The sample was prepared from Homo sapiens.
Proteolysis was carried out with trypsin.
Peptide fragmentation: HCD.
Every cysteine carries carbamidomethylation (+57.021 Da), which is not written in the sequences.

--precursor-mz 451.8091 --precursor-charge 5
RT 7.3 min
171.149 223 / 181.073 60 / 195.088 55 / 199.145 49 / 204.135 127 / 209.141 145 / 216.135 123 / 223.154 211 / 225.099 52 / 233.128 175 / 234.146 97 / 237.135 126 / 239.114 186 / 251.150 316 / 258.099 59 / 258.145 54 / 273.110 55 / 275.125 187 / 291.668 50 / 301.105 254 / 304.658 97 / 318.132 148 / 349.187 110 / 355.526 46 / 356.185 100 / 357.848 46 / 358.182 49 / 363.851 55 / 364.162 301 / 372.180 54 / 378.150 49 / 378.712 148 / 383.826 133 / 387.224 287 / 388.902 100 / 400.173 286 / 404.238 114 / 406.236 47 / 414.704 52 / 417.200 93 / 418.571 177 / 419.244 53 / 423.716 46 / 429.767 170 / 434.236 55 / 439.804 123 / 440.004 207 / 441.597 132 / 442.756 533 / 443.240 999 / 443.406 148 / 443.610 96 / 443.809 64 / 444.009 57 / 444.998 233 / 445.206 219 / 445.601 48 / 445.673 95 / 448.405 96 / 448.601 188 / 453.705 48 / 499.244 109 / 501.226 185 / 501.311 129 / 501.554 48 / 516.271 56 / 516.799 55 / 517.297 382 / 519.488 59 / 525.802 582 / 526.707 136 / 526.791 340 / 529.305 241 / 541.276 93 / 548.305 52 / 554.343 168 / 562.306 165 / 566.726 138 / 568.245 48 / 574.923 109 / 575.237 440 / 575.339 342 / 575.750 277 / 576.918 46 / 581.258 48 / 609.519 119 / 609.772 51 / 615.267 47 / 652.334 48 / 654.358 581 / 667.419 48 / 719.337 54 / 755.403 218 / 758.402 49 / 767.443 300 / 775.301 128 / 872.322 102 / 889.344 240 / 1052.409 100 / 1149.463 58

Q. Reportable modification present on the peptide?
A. Yes, report carbamylation on the N-terminus.

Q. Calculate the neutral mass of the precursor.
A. With 1.00728 as the proton mass, (m/z − 1.00728) × 5 = 2254.009 Da.

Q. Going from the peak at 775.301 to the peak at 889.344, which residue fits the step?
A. The observed gap, 114.043, agrees with the residue mass of asparagine (N), 114.043.

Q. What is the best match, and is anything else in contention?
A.
#1 [Carbamyl]-HHVVHTHSKPYNCNHCGK (confidence 0.99)

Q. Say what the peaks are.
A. b1+ at 181.073, y2+ at 204.135, b2+ at 318.132, y9+++ at 383.826, b3+ at 417.200, p-NH3^5 at 448.405, p-NH3^5 13C at 448.601, y4+ at 501.226, b4+ at 516.271, y8++ at 526.707, y9-NH3++ at 566.726, y9++ at 575.237, y5+ at 615.267, y6+ at 775.301, y7-NH3+ at 872.322, y7+ at 889.344, y8+ at 1052.409, y9+ at 1149.463

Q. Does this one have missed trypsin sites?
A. No, none.

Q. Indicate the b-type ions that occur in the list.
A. b1, b2, b3 and b4.

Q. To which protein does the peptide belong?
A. Zinc finger protein 143 (ZNF143, P52747), residues 407 to 424.